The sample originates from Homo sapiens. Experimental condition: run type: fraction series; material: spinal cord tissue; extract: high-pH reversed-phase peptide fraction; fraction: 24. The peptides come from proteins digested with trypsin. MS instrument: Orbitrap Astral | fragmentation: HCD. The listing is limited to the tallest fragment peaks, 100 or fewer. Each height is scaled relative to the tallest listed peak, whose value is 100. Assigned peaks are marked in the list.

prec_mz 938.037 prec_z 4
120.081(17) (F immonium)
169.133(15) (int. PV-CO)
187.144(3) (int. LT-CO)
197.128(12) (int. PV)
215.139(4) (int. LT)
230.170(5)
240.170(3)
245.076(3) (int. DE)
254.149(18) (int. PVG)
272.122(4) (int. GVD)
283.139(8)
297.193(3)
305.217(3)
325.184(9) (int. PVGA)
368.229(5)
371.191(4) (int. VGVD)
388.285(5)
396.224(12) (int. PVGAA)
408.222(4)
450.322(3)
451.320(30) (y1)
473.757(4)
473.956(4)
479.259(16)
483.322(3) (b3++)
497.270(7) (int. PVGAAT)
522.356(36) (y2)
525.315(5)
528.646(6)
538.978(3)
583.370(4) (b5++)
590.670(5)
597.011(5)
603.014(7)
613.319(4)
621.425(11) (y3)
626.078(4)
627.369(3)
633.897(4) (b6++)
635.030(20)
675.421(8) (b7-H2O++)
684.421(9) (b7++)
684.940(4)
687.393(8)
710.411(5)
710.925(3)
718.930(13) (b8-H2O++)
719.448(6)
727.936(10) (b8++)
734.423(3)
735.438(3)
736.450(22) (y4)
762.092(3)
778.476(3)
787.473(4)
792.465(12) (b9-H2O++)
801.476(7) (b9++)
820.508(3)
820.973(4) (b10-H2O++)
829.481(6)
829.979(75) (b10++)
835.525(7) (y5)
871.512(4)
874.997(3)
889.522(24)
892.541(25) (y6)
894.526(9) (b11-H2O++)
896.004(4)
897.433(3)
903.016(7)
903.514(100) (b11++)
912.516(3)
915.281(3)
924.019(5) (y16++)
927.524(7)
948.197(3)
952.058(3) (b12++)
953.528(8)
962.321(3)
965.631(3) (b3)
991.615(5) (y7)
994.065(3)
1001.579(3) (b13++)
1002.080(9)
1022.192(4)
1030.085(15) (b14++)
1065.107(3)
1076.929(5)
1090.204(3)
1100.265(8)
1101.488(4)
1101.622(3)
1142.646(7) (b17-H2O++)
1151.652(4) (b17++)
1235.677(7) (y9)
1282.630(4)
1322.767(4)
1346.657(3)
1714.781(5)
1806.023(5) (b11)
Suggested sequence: (+304.21)-K(+304.21)LDSLTTSFGFPVGAATLVDEVGVDVAK(+304.21)
Reliability: confident
PTMs: a TMTpro tag on the N-terminus, a TMTpro tag on K1 and a TMTpro tag on K28 | Bonds covered: 20 of 27 | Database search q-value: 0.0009 | Protein's organism: Homo sapiens | Residues whose order the peaks leave open: K1-D3, S4-L5, A15-T17, L18-V19, D20-E21